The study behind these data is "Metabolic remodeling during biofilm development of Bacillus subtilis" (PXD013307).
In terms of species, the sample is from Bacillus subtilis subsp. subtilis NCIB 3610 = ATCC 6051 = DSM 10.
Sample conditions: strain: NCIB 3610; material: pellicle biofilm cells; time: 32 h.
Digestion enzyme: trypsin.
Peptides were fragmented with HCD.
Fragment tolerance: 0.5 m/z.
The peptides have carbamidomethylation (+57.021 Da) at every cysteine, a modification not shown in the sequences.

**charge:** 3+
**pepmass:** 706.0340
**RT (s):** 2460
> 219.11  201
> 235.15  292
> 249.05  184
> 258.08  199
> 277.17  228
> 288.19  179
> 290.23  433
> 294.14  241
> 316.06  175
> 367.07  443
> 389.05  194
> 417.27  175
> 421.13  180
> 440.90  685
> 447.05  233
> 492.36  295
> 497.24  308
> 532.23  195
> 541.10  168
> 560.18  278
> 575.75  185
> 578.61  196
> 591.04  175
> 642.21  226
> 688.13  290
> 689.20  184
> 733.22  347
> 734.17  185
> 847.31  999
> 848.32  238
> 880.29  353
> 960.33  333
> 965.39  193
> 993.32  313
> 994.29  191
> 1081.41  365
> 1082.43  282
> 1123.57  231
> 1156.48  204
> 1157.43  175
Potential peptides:
1. RHPNVEFLYIGTENGLEK (high, 99%)
Molecular formula: C95H146N26O29; Monoisotopic mass: 2115.0749 Da; Share of listed intensity explained: 58%; Backbone bonds with an ion: 8 of 17; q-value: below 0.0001; Source protein: UDP-N-acetylglucosamine--N-acetylmuramyl-(pentapeptide) pyrophosphoryl-undecaprenol N-acetylglucosamine transferase (murG, P37585); Protein's organism: Bacillus subtilis; Measured neutral mass: 2115.080 Da; Residues whose order the peaks leave open: R1-H2, P3-E6, G11-E13, N14-G15, L16-K18
Ion assignments: 389.05 (y3), 560.18 (y5), 847.31 (y8), 960.33 (y9), 1123.57 (y10), 294.14 (b2), 733.22 (b6), 367.07 (b6^2), 880.29 (b7), 440.90 (b7^2), 993.32 (b8), 497.24 (b8^2), 1156.48 (b9), 578.61 (b9^2), 258.08 (y2-H2O), 965.39 (a8), 734.17 (b6 isotope), 848.32 (y8 isotope), 994.29 (b8 isotope), 1157.43 (b9 isotope)